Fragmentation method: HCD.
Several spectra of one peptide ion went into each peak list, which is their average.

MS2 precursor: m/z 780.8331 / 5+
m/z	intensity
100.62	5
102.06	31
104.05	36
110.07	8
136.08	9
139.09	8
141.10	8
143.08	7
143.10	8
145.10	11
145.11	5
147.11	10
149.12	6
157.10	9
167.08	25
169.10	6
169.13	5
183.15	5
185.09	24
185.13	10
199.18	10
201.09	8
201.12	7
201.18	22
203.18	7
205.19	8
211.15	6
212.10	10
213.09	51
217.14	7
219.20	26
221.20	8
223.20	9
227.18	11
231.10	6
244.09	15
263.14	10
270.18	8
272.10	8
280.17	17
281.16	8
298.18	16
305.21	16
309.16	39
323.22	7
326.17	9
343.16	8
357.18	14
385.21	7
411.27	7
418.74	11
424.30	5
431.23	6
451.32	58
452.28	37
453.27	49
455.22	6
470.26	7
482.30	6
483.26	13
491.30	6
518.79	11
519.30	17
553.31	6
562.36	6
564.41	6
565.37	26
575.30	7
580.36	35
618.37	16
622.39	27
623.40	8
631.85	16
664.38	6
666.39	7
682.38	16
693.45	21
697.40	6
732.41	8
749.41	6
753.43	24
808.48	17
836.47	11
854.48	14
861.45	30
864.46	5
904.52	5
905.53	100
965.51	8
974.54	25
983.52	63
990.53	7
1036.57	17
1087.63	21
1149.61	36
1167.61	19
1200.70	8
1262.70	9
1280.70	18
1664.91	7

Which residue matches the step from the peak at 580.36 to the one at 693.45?
The two peaks differ by 113.09; this matches leucine or isoleucine (L/I), residue mass 113.08.

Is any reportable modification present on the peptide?
Yes, the peptide is modified: an iTRAQ 8-plex tag on the N-terminus and an iTRAQ 8-plex tag on K30.

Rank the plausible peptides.
[+304.2054]-FIGMTEPSIIAAEPPNPLVNELIIMPDIEK[+304.2054]
How sure: very strong

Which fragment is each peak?
102.06	Imm-E
104.05	Imm-M
143.08	internal-AA
157.10	internal-PS-CO
167.08	internal-PS-H2O
183.15	internal-PL-CO
185.09	internal-PS
185.13	internal-IA
199.18	internal-II-CO
201.09	internal-AE
201.12	internal-SI
211.15	internal-PL
212.10	internal-PN
213.09	internal-PD
227.18	internal-II
231.10	internal-TE
244.09	internal-NE
280.17	internal-PSI-H2O
298.18	internal-PSI
305.21	cleaved tag
309.16	internal-PPN
326.17	internal-PDI
343.16	internal-VNE
357.18	internal-NEL
385.21	internal-IAAE
411.27	internal-PSII
451.32	y1
452.28	b1
453.27	y5++
455.22	internal-PDIE
470.26	internal-NELI
482.30	internal-PSIIA
518.79	y6++
519.30	internal-PPNPL
562.36	y2-H2O
565.37	b2
580.36	y2
618.37	internal-PPNPLV
622.39	b3
623.40	b3 iso1
666.39	internal-PLVNEL
693.45	y3
753.43	b4
808.48	y4
836.47	b5-H2O
854.48	b5
905.53	y5
965.51	b6-H2O
983.52	b6
1036.57	y6
1167.61	b8
1280.70	b9
1664.91	b13

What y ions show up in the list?
y1, y2, y3, y4, y5 and y6.

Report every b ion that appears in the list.
b1, b2, b3, b4, b5, b6, b8, b9 and b13.

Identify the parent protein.
Pyrimidine/purine nucleotide 5'-monophosphate nucleosidase (ppnN, P0ADR8), residues 211 to 240.